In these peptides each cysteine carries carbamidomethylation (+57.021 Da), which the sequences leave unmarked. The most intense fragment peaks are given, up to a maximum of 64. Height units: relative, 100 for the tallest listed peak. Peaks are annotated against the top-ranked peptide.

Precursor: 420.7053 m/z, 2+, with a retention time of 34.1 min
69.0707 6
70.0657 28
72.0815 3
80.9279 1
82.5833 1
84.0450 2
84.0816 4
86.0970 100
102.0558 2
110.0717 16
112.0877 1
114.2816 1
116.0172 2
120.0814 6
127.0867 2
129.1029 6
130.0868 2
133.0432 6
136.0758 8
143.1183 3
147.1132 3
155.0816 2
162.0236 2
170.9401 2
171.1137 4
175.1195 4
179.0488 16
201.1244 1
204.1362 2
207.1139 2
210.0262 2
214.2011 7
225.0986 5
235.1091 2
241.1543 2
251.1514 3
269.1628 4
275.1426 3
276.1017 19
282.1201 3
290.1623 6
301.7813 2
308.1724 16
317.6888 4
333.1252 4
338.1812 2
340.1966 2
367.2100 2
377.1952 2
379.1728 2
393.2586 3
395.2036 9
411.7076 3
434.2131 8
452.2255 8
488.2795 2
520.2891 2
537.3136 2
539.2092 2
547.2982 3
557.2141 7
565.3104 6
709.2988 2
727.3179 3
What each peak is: 179.0488 = y1; 276.1017 = y2; 333.1252 = y3; 557.2141 = y5; 727.3179 = y7; 171.1137 = b2; 565.3104 = b6; 539.2092 = y5-H2O; 547.2982 = b6-H2O; 143.1183 = a2; 537.3136 = a6; 127.0867 = int(GP-CO); 155.0816 = int(GP); 225.0986 = int(HS); 251.1514 = int(LH); 282.1201 = int(HSG); 308.1724 = int(GLH); 338.1812 = int(LHS); 379.1728 = int(HSGP); 395.2036 = int(GLHS); 70.0657 = imm. P; 86.0970 = imm. L/I; 110.0717 = imm. H; 133.0432 = imm. C(cam)
Top candidate: IGLHSGPC - 90%; IGIHSGPC - 10%
PTMs: only the fixed ones
Theoretical neutral mass: 839.3960 Da
Mass error: +0.1 ppm
Bonds covered: 6 of 7
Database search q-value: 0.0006
Measured neutral mass: 839.396 Da

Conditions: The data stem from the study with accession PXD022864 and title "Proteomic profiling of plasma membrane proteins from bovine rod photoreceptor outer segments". The study's record names Bos taurus and Mus musculus. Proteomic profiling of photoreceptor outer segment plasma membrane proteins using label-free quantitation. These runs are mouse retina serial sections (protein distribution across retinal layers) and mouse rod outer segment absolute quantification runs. Conditions of this sample: material: retina serial section; section number: 1. Protease: trypsin. The spectra come from Q Exactive HF, and fragmentation was by HCD.